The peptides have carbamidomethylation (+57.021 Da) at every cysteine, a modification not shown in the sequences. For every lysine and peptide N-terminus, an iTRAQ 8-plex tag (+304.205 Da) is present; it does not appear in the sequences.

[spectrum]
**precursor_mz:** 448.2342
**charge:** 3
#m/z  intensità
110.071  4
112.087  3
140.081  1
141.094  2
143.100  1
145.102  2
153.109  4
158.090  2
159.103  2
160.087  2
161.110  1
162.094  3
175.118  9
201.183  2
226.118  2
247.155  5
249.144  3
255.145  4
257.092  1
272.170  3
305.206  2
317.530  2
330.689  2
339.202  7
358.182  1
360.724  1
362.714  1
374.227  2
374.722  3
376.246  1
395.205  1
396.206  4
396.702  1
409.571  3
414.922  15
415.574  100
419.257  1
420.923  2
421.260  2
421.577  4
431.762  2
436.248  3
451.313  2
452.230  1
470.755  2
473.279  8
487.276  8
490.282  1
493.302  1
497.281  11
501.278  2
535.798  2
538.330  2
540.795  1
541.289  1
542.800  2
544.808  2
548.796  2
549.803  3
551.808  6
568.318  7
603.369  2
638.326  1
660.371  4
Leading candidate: S[Phospho]FRAPQPR (0.99)
PTMs: phosphorylation on S1; Formula: C49[13C]7H92N18[15N]O17P; Cleavages seen: 6 of 7; Residues whose order the peaks leave open: P5-Q6
Identified fragments:
112.09,imm R-NH3
158.09,y1-NH3
175.12,y1
226.12,internal PQ
249.14,y4^2+
255.15,y2-NH3
272.17,y2
339.20,b3-H3PO4^2+
362.71,y6^2+
374.72,b4-H3PO4^2+
415.57,precursor-H3PO4^3+
436.25,y7^2+
487.28,b6-H3PO4^2+
497.28,y4
568.32,y5

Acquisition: Source species: Phaeodactylum tricornutum. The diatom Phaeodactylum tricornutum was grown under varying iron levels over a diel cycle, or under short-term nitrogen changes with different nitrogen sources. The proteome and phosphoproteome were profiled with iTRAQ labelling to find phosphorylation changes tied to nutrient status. Recorded for this sample: material: cells. Digestion was done with trypsin. Instrument of acquisition: LTQ Orbitrap Velos.